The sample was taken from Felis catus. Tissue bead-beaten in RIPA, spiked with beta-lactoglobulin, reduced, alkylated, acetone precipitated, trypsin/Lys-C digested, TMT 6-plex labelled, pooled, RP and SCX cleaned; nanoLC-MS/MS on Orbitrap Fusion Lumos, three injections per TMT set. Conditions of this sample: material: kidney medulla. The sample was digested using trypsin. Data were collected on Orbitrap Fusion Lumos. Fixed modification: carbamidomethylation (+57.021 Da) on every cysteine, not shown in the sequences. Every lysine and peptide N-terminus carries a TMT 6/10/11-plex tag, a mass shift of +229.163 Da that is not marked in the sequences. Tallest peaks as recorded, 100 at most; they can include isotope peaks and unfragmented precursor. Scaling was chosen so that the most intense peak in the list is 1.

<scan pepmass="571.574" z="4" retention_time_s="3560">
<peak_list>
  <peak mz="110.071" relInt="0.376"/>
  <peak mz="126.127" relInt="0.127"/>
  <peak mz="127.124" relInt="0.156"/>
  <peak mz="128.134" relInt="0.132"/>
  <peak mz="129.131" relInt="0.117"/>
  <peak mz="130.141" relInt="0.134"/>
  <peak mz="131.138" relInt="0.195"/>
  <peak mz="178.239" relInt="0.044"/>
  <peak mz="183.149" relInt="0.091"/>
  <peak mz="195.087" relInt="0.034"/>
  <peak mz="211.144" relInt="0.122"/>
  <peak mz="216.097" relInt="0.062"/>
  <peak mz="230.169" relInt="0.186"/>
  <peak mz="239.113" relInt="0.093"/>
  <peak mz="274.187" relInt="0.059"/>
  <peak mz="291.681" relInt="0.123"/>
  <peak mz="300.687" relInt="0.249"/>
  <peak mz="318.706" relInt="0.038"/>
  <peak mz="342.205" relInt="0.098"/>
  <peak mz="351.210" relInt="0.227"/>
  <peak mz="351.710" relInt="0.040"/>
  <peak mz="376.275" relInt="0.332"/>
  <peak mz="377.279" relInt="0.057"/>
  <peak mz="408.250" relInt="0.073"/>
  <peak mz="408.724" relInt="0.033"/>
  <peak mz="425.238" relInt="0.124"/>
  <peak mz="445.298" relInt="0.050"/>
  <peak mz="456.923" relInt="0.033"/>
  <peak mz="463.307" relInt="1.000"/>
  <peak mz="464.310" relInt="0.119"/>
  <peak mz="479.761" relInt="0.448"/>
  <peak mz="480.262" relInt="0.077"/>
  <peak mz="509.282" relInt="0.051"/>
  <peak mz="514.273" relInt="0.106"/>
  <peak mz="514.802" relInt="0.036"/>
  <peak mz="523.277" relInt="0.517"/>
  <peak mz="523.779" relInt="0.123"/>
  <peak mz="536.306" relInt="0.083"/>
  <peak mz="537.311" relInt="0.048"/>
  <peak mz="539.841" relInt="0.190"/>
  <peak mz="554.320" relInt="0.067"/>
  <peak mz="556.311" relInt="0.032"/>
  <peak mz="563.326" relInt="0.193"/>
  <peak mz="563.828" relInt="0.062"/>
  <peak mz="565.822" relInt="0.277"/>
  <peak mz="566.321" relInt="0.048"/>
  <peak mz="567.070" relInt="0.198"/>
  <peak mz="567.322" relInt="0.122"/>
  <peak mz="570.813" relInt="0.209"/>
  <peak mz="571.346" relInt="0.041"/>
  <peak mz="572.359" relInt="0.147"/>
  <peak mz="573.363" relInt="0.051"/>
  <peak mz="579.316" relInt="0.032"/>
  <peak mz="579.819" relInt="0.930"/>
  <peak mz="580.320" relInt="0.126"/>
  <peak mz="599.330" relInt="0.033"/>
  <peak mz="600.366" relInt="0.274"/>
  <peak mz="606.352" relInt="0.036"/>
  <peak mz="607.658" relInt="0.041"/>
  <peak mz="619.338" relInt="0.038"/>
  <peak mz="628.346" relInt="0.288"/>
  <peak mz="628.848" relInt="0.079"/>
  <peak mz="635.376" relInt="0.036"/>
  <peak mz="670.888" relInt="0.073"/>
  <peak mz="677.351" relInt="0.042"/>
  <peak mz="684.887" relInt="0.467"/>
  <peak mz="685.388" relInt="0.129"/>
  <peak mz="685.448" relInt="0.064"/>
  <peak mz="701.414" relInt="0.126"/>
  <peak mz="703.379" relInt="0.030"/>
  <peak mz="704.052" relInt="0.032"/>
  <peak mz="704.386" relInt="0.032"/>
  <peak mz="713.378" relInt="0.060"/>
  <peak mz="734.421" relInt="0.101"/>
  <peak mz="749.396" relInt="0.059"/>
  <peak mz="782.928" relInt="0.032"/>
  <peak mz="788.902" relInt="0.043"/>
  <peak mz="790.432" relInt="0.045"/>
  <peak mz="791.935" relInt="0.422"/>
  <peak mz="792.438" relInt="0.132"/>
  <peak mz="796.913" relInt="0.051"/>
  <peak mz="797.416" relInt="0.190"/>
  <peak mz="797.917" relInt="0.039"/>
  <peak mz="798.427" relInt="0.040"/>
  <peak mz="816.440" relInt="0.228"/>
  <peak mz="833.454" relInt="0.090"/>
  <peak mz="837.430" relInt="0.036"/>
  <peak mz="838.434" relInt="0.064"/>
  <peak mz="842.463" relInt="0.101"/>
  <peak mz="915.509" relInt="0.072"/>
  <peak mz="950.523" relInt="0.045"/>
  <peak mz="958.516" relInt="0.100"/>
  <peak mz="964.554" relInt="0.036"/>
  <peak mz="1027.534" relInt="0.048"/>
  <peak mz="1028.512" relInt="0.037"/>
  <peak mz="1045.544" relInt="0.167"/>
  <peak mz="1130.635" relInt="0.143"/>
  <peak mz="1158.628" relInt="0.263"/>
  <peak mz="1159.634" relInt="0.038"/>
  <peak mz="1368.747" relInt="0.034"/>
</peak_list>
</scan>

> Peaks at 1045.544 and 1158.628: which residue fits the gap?
A gap of 113.084 fits leucine or isoleucine (L/I), residue mass 113.084.

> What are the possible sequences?
#1 RETNLDSLPLVDTHSK | 99%

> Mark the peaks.
110.071: imm. H
126.127: tag reporter
127.124: tag reporter
128.134: tag reporter
129.131: tag reporter
130.141: tag reporter
131.138: tag reporter
183.149: int. LP-CO
211.144: int. LP
216.097: int. TN
230.169: cleaved tag
239.113: int. TH
291.681: y3-H2O 2+
300.687: y3 2+
342.205: y4-H2O 2+
351.210: y4 2+
351.710: y4 2+ iso1
376.275: y1
377.279: y1 iso1
408.724: y5 2+
425.238: int. PLVD
445.298: y2-H2O
463.307: y2
464.310: y2 iso1
479.761: b6 2+
480.262: b6 2+ iso1
514.273: b7-H2O 2+
514.802: y7 2+
523.277: b7 2+
523.779: b7 2+ iso1
554.320: y8-H2O 2+
563.326: y8 2+
563.828: y8 2+ iso1
567.070: p-H2O 4+
567.322: p-NH3 4+
579.819: b8 2+
580.320: b8 2+ iso1
599.330: b3-NH3
600.366: y3
607.658: b14 3+
619.338: b9-H2O 2+
628.346: b9 2+
628.848: b9 2+ iso1
684.887: b10 2+
685.388: b10 2+ iso1
701.414: y4
713.378: b4-NH3
734.421: b11 2+
782.928: b12-H2O 2+
791.935: b12 2+
792.438: b12 2+ iso1
816.440: y5
833.454: b13-H2O 2+
842.463: b13 2+
915.509: y6
958.516: b6
1027.534: b7-H2O
1028.512: b7-NH3
1045.544: b7
1130.635: a8
1158.628: b8
1159.634: b8 iso1